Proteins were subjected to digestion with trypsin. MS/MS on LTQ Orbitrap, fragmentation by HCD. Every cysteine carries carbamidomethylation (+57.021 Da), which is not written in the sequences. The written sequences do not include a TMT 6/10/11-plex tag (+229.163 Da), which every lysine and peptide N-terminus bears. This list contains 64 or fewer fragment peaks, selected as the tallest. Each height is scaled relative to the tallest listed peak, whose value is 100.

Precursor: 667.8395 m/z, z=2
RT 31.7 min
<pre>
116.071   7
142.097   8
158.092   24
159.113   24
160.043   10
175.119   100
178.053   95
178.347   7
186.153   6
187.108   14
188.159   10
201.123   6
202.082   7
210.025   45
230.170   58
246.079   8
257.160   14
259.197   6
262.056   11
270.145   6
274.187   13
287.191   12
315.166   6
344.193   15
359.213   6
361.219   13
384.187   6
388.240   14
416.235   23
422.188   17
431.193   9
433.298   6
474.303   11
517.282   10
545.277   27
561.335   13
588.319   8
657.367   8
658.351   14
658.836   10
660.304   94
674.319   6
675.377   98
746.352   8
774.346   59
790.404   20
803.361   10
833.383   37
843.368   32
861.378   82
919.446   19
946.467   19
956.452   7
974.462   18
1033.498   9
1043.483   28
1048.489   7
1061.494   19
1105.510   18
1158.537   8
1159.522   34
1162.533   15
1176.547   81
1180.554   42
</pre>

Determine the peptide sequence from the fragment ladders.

From precursor m/z 667.8395 and charge 2+, the neutral mass comes to 1333.664 Da.

y-ion series, C-terminus onward, starting at 19.018 (water plus a proton):
y1 175.119: +156.101 = R
y2 274.187: +99.068 = V
y3 361.219: +87.032 = S
y4 474.303: +113.084 = L/I
y5 561.335: +87.032 = S
y6 675.377: +114.042 = N
y7 790.404: +115.027 = D
y8 919.446: +129.042 = E
y9 1048.489: +129.043 = E
Delta (MH+ - last y): 286.18 = G with the terminal +229.16

Stepping through the b ions from the N-terminus, beginning from a proton (1.007):
b1 287.191: +286.184 = G with the terminal +229.16
b2 416.235: +129.044 = E
b3 545.277: +129.042 = E
b4 660.304: +115.027 = D
b5 774.346: +114.042 = N
b6 861.378: +87.032 = S
b7 974.462: +113.084 = L/I
b8 1061.494: +87.032 = S
From the final b ion to the full peptide (MH+, water subtracted): 255.17 = tentatively R + V, order unknown

GEEDNSLSVR is the matched peptide, and its calculated mass is 1333.668 Da. These steps cannot tell L from I.

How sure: 0.99
Matched peaks:
m/z 175.119: y1
m/z 274.187: y2
m/z 361.219: y3
m/z 474.303: y4
m/z 561.335: y5
m/z 675.377: y6
m/z 790.404: y7
m/z 919.446: y8
m/z 1048.489: y9
m/z 287.191: b1
m/z 416.235: b2
m/z 545.277: b3
m/z 660.304: b4
m/z 774.346: b5
m/z 861.378: b6
m/z 974.462: b7
m/z 1061.494: b8
m/z 158.092: y1-NH3
m/z 257.160: y2-NH3
m/z 344.193: y3-NH3
m/z 657.367: y6-H2O
m/z 658.351: y6-NH3
m/z 843.368: b6-H2O
m/z 956.452: b7-H2O
m/z 1043.483: b8-H2O
m/z 259.197: a1
m/z 388.240: a2
m/z 517.282: a3
m/z 746.352: a5
m/z 833.383: a6
m/z 946.467: a7
m/z 1033.498: a8
m/z 658.836: parent-H2O^2
m/z 159.113: internal SV-CO
m/z 187.108: internal SV
m/z 201.123: internal SL
m/z 202.082: internal NS
m/z 315.166: internal NSL
m/z 230.170: whole tag